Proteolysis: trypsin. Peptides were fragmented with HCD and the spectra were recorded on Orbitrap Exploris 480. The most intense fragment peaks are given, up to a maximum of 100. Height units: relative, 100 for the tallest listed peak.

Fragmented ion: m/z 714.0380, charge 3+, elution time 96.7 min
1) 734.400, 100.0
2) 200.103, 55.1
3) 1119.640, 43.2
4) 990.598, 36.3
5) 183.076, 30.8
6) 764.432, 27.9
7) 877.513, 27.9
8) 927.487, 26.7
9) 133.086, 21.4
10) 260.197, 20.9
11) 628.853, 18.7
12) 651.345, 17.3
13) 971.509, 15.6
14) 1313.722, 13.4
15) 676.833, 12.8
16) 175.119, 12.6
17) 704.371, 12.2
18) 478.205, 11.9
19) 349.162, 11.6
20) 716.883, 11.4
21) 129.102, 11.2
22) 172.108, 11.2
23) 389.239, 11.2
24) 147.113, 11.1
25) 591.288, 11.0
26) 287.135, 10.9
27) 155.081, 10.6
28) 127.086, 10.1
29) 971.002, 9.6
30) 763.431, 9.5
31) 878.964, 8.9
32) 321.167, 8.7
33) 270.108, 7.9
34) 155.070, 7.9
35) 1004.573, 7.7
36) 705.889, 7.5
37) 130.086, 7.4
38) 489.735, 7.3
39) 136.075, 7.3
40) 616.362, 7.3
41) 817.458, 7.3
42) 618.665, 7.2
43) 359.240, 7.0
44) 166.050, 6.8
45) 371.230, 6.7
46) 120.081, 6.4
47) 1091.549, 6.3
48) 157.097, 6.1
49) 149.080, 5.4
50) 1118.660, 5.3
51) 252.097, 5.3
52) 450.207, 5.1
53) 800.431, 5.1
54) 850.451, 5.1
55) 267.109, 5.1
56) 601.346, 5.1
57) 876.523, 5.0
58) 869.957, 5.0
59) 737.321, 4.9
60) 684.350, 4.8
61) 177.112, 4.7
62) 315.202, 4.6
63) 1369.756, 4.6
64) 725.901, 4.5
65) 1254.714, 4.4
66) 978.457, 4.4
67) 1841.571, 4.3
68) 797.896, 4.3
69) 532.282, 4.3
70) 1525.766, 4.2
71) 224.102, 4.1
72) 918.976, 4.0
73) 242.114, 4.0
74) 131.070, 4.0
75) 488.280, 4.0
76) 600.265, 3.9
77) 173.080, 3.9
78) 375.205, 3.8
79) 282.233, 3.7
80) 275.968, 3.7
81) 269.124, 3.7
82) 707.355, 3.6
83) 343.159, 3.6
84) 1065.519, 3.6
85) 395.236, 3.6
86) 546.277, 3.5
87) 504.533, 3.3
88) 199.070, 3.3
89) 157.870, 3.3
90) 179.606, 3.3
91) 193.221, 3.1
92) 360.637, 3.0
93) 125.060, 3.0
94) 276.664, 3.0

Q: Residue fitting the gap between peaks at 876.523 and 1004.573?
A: Gap of 128.050 observed, consistent with residue mass 128.059 for glutamine (Q).

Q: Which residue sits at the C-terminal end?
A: Lysine, written K.

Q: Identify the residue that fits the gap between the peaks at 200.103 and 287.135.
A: Observed difference: 87.032. Matching residue: serine (S). Residue mass: 87.032.

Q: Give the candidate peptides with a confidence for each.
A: AQSPGTTQDHLQIFNIELK
Confidence: confident
Could also be: none close

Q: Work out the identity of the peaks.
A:
- F immonium, 120.081
- y1-H2O, 129.102
- y1-NH3, 130.086
- y1, 147.113
- a2, 172.108
- b2-NH3, 183.076
- b2, 200.103
- int SPG-H2O, 224.102
- int SPG, 242.114
- y2, 260.197
- b3-H2O, 269.124
- b3-NH3, 270.108
- b3, 287.135
- int SPGT, 343.159
- y3-H2O, 371.230
- int IFN, 375.205
- y3, 389.239
- int PGTTQD, 600.265
- y5, 616.362
- y16+++, 618.665
- y6, 763.431
- y14++, 850.451
- y15-H2O++, 869.957
- y7, 876.523
- y15++, 878.964
- y16-NH3++, 918.976
- y16++, 927.487
- y17++, 971.002
- y17++ iso1, 971.509
- y8, 1004.573
- y10, 1254.714
- y11, 1369.756